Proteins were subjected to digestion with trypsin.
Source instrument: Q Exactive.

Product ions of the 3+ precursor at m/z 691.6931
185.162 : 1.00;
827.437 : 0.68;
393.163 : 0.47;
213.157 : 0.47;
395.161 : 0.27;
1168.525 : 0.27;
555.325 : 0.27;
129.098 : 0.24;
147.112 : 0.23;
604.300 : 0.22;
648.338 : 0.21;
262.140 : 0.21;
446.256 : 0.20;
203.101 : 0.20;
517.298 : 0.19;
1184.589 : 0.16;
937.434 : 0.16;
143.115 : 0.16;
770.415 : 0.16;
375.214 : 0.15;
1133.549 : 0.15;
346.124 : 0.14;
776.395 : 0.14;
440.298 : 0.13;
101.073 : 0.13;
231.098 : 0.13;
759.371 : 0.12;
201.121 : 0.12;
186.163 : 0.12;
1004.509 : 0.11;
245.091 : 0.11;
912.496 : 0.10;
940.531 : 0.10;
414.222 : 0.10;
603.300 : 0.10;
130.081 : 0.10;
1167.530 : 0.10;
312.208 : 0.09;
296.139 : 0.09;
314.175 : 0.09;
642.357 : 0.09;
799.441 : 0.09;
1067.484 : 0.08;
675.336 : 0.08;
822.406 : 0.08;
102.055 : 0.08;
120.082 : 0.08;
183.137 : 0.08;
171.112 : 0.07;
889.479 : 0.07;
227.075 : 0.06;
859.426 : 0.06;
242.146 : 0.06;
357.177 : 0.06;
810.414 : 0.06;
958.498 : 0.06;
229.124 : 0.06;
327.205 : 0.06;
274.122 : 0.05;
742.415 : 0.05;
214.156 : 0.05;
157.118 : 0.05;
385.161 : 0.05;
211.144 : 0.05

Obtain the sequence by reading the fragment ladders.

Precursor m/z 691.6931 at 3+ works out to 2072.057 Da neutral mass.

y fragments, read from the C-terminus, starting with one water and one proton (19.018):
y1 147.112: +128.094 = K
y2 262.140: +115.028 = D
y4 446.256: +184.116 = tentatively A + L/I, order unknown
y5 517.298: +71.042 = A
y6 648.338: +131.040 = M
y7 776.395: +128.057 = Q
y8 889.479: +113.084 = L/I
y9 1004.509: +115.030 = D
y10 1133.549: +129.040 = E
Final y -> MH+: 939.52 = a gap (residues unknown)

The b series goes from the N-terminus, and its starting value is a proton (1.007):
b? 440.298: +439.291 = a gap (residues unknown)
b? 555.325: +115.027 = D
b? 642.357: +87.032 = S
b? 770.415: +128.058 = Q
b? 827.437: +57.022 = G
b? 1184.589: +357.152 = a gap (residues unknown)

b 827.437 plus y 1133.549 differs from the neutral mass plus two protons by 113.09 = L/I

These steps get as far as <439.291>DSQGLEDLQMA<184.116>DK, leaving the gaps open. Any L could be I.

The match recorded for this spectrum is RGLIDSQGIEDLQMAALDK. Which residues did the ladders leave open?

RGLI accounts for the 439.291 gap (calc. 439.291).
AL accounts for the 184.116 gap (calc. 184.121).
Total: 2072.057 Da calculated, 2072.057 Da from the precursor.

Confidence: 99%
Peak identities:
147.112	y1
262.140	y2
446.256	y4
517.298	y5
648.338	y6
776.395	y7
889.479	y8
1004.509	y9
1133.549	y10
440.298	b4
555.325	b5
642.357	b6
770.415	b7
827.437	b8
414.222	b8²⁺
1184.589	b11
759.371	y7-NH3
810.414	b8-NH3
742.415	a7
799.441	a8
274.122	internal MAA
357.177	internal DLQ
102.055	immonium E